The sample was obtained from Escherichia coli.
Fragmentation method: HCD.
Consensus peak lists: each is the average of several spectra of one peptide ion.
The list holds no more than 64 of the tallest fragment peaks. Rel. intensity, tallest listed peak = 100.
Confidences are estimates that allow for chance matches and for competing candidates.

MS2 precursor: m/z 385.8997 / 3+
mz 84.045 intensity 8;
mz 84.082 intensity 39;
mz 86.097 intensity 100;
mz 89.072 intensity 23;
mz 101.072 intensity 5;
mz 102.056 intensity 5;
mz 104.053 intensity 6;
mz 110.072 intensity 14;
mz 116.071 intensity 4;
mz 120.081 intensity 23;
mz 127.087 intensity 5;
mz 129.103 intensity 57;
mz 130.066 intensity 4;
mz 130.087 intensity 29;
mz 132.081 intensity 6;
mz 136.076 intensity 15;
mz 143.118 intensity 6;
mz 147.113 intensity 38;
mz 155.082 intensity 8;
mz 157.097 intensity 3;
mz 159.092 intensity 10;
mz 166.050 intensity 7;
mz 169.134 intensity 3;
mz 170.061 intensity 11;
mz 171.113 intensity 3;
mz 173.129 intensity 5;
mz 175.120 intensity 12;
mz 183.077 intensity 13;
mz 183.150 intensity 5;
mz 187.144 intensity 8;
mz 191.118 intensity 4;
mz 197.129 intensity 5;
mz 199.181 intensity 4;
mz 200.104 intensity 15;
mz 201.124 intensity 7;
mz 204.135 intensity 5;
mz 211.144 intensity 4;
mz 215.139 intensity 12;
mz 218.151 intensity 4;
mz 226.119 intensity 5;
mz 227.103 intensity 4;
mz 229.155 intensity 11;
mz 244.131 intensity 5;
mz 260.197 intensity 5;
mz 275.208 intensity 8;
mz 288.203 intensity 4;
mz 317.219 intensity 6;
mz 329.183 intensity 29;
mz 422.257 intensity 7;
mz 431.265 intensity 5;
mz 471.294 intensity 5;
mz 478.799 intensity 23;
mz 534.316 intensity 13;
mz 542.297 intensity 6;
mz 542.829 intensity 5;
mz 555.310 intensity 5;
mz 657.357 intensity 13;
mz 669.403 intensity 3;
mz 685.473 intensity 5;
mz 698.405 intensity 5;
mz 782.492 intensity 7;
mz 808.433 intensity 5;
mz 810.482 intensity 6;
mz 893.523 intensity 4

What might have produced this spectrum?
AQLLRDAAGLK
Conf.: firm, 99%

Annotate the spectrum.
84.045	immonium Q-NH3
84.082	immonium K-NH3
86.097	immonium L/I
101.072	immonium Q
129.103	y1-H2O
130.087	y1-NH3
147.113	y1
183.077	b2-NH3
200.104	b2
260.197	y2
317.219	y3
422.257	y8^2+
478.799	y9^2+
534.316	y10-NH3^2+
542.829	y10^2+